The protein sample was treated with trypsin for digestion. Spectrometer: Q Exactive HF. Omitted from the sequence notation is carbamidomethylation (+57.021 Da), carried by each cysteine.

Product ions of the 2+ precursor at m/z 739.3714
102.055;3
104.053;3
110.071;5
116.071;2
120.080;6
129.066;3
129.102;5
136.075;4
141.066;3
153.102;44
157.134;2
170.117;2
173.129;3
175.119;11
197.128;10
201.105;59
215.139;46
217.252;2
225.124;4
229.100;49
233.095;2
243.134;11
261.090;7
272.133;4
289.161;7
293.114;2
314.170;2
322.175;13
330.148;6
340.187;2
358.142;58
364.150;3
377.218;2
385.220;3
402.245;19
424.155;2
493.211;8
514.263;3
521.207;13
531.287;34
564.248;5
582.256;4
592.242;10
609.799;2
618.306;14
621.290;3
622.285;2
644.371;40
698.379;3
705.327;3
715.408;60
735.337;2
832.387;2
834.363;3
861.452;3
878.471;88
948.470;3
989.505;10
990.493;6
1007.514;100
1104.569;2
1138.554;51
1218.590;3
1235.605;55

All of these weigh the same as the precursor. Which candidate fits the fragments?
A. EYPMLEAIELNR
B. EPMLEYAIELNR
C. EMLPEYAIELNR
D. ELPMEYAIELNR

Result: D, ELPMEYAIELNR.

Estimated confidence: 0.99
Peak labels: 102.055 a1; 104.053 M immonium; 136.075 Y immonium; 175.119 y1; 201.105 int PM-CO; 215.139 a2; 225.124 b2-H2O; 229.100 int PM; 233.095 int ME-CO; 243.134 b2; 261.090 int ME; 272.133 y2-NH3; 289.161 y2; 293.114 int EY; 314.170 int AIE; 322.175 b3-H2O; 340.187 b3; 358.142 int PME; 364.150 int EYA; 385.220 y3-NH3; 402.245 y3; 424.155 int MEY; 514.263 y4-NH3; 521.207 int PMEY; 531.287 y4; 582.256 b5-H2O; 592.242 int PMEYA; 609.799 y10-NH3^2; 618.306 y10^2; 644.371 y5; 698.379 y6-NH3; 705.327 int PMEYAI; 715.408 y6; 834.363 b7; 861.452 y7-NH3; 878.471 y7; 989.505 y8-H2O; 990.493 y8-NH3; 1007.514 y8; 1138.554 y9; 1218.590 y10-NH3; 1235.605 y10